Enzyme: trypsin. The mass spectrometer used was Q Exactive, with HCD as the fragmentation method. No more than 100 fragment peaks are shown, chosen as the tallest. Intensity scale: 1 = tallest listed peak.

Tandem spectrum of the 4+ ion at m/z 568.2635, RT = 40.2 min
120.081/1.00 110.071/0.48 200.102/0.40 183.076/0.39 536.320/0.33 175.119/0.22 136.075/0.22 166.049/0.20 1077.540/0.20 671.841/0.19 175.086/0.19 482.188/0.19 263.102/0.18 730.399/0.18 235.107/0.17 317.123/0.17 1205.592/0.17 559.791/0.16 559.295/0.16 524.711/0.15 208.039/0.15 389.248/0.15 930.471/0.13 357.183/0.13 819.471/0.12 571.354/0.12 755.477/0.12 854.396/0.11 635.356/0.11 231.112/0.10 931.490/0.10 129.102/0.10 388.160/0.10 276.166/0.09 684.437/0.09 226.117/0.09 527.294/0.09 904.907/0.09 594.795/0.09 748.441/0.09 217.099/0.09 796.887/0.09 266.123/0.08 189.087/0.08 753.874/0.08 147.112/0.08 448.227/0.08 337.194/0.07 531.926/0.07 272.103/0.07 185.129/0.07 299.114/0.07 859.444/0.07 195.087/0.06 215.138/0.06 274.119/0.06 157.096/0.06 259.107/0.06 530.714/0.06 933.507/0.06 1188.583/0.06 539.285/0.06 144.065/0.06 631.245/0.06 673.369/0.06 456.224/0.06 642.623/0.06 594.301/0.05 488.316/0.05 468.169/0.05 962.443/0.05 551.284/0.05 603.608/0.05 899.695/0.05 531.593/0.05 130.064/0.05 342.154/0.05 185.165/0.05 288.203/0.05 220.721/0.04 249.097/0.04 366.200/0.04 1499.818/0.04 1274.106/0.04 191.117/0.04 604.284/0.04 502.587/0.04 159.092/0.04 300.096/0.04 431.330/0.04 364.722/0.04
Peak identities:
y1: 175.119
y2: 276.166
y3: 389.248
y4: 536.320
y5: 673.369
y5++: 337.194
y6: 730.399
y7: 859.444
y8: 930.471
y9: 1077.540
y9++: 539.285
y10: 1205.592
y11++: 671.841
y11+++: 448.227
y12+++: 502.587
y13++: 796.887
y13+++: 531.593
y14++: 854.396
y15++: 904.907
y15+++: 603.608
y16++: 962.443
b2: 200.102
y6-NH3++: 357.183
y10-NH3: 1188.583
y10-H2O++: 594.301
y10-NH3++: 594.795
b2-NH3: 183.076
b9-NH3++: 524.711
internal-GH: 195.087
internal-LT: 215.138
internal-FD-CO: 235.107
internal-FD: 263.102
internal-HQ: 266.123
internal-GHF: 342.154
internal-SYH: 388.160
H immonium: 110.071
F immonium: 120.081
Y immonium: 136.075
y13+++ isotope: 531.926
Proposed peptide: AQFDTDSYHQFAEGHFLTR - 99%
Chemical formula: C102H140N28O32; Precursor error: +2.7 ppm; Residues whose order the peaks leave open: A1-Q2